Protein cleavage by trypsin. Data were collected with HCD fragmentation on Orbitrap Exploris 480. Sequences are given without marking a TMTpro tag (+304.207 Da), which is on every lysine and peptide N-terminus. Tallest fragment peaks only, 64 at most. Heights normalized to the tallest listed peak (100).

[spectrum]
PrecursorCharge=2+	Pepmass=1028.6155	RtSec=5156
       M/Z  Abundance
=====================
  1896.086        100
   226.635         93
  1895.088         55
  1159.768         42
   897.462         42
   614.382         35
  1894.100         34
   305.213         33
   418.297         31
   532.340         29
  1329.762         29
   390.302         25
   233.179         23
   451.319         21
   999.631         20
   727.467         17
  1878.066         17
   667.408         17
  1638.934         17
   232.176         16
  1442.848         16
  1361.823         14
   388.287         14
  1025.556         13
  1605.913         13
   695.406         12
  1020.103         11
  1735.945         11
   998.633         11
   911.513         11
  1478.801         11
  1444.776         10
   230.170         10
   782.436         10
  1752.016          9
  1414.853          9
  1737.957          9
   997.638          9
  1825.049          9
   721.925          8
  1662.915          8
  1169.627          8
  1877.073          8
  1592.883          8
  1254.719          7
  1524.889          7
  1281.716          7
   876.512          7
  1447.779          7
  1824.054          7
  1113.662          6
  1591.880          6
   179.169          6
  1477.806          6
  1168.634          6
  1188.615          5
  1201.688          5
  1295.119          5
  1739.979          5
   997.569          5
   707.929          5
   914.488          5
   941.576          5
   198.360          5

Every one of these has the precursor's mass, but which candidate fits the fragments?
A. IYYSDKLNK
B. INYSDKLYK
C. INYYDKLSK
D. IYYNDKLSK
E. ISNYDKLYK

Choice B (INYSDKLYK).

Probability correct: 0.99
Fragment matches: 305.213 [intact tag]; 390.302 [a1+]; 418.297 [b1+]; 451.319 [y1+]; 532.340 [b2+]; 614.382 [y2+]; 667.408 [a3+]; 695.406 [b3+]; 721.925 [b7++]; 727.467 [y3+]; 782.436 [b4+]; 897.462 [b5+]; 1020.103 [prec-NH3++]; 1159.768 [y4+]; 1329.762 [b6+]; 1361.823 [y6+]; 1414.853 [a7+]; 1442.848 [b7+]; 1524.889 [y7+]; 1605.913 [b8+]; 1638.934 [y8+]